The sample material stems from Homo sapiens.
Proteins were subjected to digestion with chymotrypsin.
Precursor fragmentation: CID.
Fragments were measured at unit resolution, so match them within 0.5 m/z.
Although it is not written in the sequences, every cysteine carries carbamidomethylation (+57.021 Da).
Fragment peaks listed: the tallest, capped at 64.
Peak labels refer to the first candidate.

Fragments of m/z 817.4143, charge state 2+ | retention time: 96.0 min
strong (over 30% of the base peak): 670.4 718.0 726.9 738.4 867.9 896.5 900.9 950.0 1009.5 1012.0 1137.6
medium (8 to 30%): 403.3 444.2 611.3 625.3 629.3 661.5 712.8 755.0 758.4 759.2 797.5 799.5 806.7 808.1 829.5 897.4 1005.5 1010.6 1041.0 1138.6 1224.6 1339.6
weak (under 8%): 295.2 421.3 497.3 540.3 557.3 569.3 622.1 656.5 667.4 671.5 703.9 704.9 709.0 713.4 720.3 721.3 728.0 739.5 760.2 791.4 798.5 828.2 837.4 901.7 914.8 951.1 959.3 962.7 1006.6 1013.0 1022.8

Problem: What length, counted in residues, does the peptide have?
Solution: A total of 15 residues.

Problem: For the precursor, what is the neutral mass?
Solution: (m/z − 1.00728) × 2 = 1632.814 Da.

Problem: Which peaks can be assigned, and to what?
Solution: 295.2 -> y(2) +LY, 497.3 -> y(4) +SD, 625.3 -> y(5) +Q, 738.4 -> y(6) +L, 837.4 -> y(7) +V, 1005.5 -> y(9) +PA, 629.3 -> b(6), 797.5 -> b(8) +PA, 896.5 -> b(9) +V, 1009.5 -> b(10) +L, 1137.6 -> b(11) +Q, 569.3 -> b(11)++, 1224.6 -> b(12) +S, 1339.6 -> b(13) +D, 670.4 -> b(13)++, 726.9 -> b(14)++ +L, 611.3 -> b(6)-H2O, 739.5 -> y(6) iso1, 798.5 -> b(8) iso1, 897.4 -> b(9) iso1, 1006.6 -> y(9) iso1, 1010.6 -> b(10) iso1, 1138.6 -> b(11) iso1

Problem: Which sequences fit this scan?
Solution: SGVHTFPAVLQSDLY, firm